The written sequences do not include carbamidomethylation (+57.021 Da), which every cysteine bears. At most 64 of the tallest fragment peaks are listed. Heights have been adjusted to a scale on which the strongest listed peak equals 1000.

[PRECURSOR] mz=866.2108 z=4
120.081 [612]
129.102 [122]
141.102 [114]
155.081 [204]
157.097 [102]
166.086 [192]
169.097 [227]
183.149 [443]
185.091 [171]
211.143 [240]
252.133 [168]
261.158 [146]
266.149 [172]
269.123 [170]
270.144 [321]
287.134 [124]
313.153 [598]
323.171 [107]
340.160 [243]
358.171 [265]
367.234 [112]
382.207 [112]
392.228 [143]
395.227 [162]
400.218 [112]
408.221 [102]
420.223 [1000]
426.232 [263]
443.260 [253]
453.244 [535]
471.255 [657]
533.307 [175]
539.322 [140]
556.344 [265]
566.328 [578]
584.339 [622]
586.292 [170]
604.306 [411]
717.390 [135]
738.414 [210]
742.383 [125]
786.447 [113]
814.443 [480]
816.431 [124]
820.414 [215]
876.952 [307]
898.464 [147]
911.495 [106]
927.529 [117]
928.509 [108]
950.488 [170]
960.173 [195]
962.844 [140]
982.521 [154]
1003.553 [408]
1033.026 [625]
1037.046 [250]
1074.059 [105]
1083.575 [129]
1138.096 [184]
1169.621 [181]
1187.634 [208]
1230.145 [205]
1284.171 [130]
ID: AGGTALLPGPPAPSPLPATPLSAKEDASKEDVIFF, strong
Modifications: none; Theoretical neutral mass: 3460.8130 Da; Precursor mass error: +0.3 ppm; Intensity explained: 73%; Organism: Homo sapiens; Precursor neutral mass: 3460.814 Da
Assigned peaks: F immonium at 120.081; PA-CO internal at 141.102; PG internal at 155.081; PS-CO internal at 157.097; y1 at 166.086; PA internal at 169.097; LP-CO internal at 183.149; PS internal at 185.091; LP internal at 211.143; PGP internal at 252.133; IF internal at 261.158; PPA internal at 266.149; b4-H2O at 269.123; PAT internal at 270.144; b4 at 287.134; y2 at 313.153; GPPA internal at 323.171; b5-H2O at 340.160; b5 at 358.171; PSPL internal at 395.227; PGPPA internal at 420.223; y3 at 426.232; a6 at 443.260; b6-H2O at 453.244; b6 at 471.255; a7 at 556.344; b7-H2O at 566.328; b7 at 584.339; b9 at 738.414; y23+++ at 820.414; y16++ at 898.464; y28+++ at 960.173; b12 at 1003.553; y19++ at 1033.026; y21++ at 1138.096; b14-H2O at 1169.621; b14 at 1187.634; y23++ at 1230.145

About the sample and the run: The sample was prepared from Homo sapiens. The sample: extract: whole proteome; method: triplex SILAC (light/medium/heavy), basic reversed-phase fractionation, Q Exactive; silac mix: light lenalidomide 1 uM, medium lenalidomide 10 uM, heavy DMSO; fraction: 16. The spectra were recorded with HCD fragmentation.